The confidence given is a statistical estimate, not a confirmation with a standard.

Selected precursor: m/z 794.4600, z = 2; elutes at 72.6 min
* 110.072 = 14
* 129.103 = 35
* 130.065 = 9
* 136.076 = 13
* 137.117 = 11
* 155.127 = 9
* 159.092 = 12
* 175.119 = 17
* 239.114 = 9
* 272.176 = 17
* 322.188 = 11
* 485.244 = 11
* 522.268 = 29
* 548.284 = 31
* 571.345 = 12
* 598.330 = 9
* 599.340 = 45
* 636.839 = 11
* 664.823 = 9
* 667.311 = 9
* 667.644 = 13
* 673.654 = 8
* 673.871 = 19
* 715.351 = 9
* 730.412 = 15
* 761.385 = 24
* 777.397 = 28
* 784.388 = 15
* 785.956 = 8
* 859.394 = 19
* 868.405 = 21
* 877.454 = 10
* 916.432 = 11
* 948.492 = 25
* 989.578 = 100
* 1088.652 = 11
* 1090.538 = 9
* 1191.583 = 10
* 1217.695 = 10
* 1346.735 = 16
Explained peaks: [(175.119, "y1+ +R"), (989.578, "y8+"), (1088.652, "y9+ +V"), (1217.695, "y10+ +E"), (1346.735, "y11+ +E"), (673.871, "y11++"), (730.412, "y12++ +L"), (599.340, "b5+"), (571.345, "a5+"), (136.076, "immonium Y")]
Peptide call: KLEEVPAYKEILR [99%]
PTMs: none | Precursor mass error: +1.4 ppm | Explained intensity: 37% | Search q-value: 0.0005 | Source protein: GH11341p (Rpn5, Q9V3Z4) | Residues: 342-354 | Species: Drosophila melanogaster | Neutral mass: 1586.905 Da | Stretches of unproven order: P6-L12

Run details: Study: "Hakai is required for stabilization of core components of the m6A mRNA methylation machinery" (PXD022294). Species: Drosophila melanogaster. Sample conditions: strain: S2R+; material: cells; silac mix: Hakai knockdown (heavy) vs lacZ control knockdown (light), forward. The digest was prepared with trypsin. Fragmentation: HCD; instrument: Q Exactive Plus.